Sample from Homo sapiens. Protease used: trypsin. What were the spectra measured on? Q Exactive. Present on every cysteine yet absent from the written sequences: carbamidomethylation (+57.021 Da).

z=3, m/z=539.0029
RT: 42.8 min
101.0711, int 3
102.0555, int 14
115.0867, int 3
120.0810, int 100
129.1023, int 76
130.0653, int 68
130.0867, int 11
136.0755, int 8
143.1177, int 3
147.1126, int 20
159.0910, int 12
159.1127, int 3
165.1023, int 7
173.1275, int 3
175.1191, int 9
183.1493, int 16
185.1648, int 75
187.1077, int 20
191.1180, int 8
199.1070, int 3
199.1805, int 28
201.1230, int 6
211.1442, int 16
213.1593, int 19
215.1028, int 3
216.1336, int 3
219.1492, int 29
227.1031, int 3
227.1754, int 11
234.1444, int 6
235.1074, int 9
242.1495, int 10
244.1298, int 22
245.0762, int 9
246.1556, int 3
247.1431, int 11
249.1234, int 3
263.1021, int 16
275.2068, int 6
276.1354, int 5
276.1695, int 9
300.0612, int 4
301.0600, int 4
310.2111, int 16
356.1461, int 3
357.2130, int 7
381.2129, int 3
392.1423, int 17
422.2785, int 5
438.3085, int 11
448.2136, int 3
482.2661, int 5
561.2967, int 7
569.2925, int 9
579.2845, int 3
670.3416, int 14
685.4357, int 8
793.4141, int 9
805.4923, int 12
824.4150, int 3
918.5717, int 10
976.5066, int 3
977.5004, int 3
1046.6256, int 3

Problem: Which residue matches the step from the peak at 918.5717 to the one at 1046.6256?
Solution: Subtraction gives 128.0539, which matches the residue mass of glutamine (Q) (128.0586).

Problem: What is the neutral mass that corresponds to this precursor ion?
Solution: The neutral mass is 1613.987 Da, from (m/z − 1.00728) × 3.

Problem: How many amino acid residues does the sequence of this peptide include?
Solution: 15 amino acid residues.

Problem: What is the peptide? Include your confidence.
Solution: VISGVLQLGNIVFKK
Probability correct: 99%

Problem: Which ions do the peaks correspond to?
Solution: 101.0711 is imm. Q; 120.0810 is imm. F; 129.1023 is y1-H2O; 130.0867 is y1-NH3; 147.1126 is y1; 185.1648 is a2; 213.1593 is b2; 244.1298 is int SGV; 275.2068 is y2; 357.2130 is b4; 422.2785 is y3; 805.4923 is y7; 918.5717 is y8; 1046.6256 is y9

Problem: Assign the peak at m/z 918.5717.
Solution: The ion y8 gives the peak at m/z 918.5717; it corresponds to the last 8 residues (LGNIVFKK), charge 1+.

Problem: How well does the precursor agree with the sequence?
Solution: theoretical_mz=539.0029; error=0.0 ppm.